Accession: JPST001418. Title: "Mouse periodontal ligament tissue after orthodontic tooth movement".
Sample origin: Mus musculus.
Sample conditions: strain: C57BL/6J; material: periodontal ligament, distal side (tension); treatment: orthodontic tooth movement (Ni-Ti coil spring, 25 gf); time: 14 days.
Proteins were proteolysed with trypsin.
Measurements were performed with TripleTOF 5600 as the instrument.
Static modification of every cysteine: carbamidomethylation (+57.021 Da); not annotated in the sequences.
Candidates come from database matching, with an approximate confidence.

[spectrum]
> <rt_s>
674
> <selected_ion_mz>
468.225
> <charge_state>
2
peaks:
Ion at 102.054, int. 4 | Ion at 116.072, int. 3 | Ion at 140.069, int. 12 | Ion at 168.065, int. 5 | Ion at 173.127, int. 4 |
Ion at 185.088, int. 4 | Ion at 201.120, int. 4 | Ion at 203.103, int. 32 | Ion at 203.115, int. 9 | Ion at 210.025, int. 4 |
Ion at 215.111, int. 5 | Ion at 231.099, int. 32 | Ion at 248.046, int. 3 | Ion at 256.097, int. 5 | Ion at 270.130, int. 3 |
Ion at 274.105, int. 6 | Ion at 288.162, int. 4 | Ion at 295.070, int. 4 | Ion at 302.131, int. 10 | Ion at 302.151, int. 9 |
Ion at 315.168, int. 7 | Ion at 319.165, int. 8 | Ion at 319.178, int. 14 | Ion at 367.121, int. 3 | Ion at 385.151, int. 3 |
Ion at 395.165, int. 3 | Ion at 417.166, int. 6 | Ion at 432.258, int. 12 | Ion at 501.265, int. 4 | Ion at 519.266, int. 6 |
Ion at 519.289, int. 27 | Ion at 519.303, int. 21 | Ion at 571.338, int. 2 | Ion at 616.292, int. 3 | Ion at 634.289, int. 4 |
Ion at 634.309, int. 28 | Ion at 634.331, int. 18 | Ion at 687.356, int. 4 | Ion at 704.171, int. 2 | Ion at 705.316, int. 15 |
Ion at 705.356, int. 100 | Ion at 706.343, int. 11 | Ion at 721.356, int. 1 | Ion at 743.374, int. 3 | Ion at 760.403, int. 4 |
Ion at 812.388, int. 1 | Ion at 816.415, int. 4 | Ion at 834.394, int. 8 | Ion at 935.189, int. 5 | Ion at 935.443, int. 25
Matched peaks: imm E (102.054), a2 (203.103), y2-NH3 (215.111), b2 (231.099), int(ADS) (274.105), b3 (302.131), y3-NH3 (302.151), y3 (319.178), b4 (417.166), y4 (432.258), y5 (519.289), y6 (634.309), y7-H2O (687.356), y7 (705.356), y8 (834.394), parent (935.443)
Possible identities:
* TEADSISGR (prob. 99%)
Modified residues: none | Calculated mass: 934.4356 Da | Cleavages seen: 6 of 8 | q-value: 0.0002 | From protein: Olfactomedin-like protein 3 (Olfml3, Q8BK62) | Position in protein: 78-86 | Organism: Mus musculus | Neutral mass: 934.435 Da | Order not shown by the fragments: S7-R9